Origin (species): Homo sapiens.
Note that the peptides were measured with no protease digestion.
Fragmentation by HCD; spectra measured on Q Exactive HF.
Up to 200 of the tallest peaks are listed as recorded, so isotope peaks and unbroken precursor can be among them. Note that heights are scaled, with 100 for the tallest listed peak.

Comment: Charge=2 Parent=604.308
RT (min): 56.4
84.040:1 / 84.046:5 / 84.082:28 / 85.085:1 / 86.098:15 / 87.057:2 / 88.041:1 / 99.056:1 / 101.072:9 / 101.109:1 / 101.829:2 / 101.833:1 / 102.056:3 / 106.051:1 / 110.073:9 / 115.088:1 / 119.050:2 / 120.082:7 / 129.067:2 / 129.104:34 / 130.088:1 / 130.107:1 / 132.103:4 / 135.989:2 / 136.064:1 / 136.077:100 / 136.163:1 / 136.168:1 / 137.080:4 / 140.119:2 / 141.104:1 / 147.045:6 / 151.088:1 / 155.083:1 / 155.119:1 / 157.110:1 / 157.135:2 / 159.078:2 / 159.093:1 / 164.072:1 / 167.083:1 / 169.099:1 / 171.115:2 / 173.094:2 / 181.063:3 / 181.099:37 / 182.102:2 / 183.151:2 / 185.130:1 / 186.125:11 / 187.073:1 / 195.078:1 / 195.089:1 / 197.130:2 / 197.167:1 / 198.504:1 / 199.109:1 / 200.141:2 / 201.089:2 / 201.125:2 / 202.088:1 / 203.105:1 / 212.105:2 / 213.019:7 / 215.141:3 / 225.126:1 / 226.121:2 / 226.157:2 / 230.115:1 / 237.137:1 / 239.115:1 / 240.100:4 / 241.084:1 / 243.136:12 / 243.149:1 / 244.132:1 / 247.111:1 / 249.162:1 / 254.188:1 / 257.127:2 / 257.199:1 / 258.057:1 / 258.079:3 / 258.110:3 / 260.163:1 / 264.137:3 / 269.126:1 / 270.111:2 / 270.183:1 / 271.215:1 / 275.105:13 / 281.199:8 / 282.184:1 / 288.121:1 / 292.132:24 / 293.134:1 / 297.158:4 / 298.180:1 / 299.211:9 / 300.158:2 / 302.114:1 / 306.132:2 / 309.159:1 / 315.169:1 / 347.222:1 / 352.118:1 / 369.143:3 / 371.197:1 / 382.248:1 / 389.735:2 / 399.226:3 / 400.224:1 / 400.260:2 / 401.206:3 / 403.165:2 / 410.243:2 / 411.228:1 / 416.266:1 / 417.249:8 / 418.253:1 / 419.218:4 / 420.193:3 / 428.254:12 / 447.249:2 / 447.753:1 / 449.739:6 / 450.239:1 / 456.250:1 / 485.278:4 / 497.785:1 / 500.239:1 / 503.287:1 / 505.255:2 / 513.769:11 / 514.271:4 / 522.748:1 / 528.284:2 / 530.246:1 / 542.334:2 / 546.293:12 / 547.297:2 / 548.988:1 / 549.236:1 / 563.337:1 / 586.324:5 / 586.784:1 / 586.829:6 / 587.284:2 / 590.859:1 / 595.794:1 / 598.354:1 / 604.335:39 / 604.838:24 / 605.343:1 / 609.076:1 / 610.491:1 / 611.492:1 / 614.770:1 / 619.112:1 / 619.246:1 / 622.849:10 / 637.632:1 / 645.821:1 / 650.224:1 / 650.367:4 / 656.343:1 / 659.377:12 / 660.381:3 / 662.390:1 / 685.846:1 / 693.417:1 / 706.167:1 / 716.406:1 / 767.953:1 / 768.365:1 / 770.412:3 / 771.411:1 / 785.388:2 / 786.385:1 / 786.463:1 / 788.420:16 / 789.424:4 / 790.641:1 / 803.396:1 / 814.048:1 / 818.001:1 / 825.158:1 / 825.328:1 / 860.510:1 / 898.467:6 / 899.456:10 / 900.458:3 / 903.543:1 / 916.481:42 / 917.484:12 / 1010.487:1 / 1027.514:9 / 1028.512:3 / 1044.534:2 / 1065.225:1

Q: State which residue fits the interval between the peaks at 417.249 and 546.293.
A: Gap of 129.044 observed, consistent with residue mass 129.043 for glutamate (E).

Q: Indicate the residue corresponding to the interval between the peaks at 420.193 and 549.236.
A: Gap 129.043: glutamate (E), residue mass 129.043.

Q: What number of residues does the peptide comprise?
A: 9 residues.

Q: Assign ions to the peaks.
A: immonium E-H2O 84.05; immonium L/I 86.10; immonium Q 101.07; immonium E 102.06; y1 132.10; immonium Y 136.08; immonium Y 13C 137.08; QE-CO internal 230.12; QE-H2O internal 240.10; y2-H2O 243.14; QQ internal 257.13; QE internal 258.11; a2 264.14; b2-NH3 275.11; b2 292.13; b2 13C 293.13; QEL internal 371.20; y3-NH3 400.22; b3-NH3 403.17; y3 417.25; y3 13C 418.25; b3 420.19; y7-H2O++ 449.74; y7-H2O++ 13C 450.24; QELE internal 500.24; y8-H2O++ 513.77; y8-H2O++ 13C 514.27; y4-H2O 528.28; b8-NH3++ 530.25; y4 546.29; y4 13C 547.30; b4 549.24; precursor-NH3++ 595.79; y5 659.38; y5 13C 660.38; y6-H2O 770.41; y6-H2O 13C 771.41; y6 788.42; y6 13C 789.42; y7-H2O 898.47; y7-NH3 899.46; y7-NH3 13C 900.46; y7 916.48; y7 13C 917.48; y8-NH3 1027.51; y8-NH3 13C 1028.51; y8 1044.53

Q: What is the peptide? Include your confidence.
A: {"YQQELEREL": 0.99}

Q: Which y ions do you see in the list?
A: y1, y3, y4, y5, y6, y7 and y8.

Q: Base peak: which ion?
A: The identity of the m/z 136.077 peak is immonium Y: the immonium ion of tyrosine.

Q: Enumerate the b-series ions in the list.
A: b2, b3 and b4.

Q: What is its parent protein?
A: ATP synthase peripheral stalk subunit F6, mitochondrial (ATP5PF, P18859), residues 67 to 75.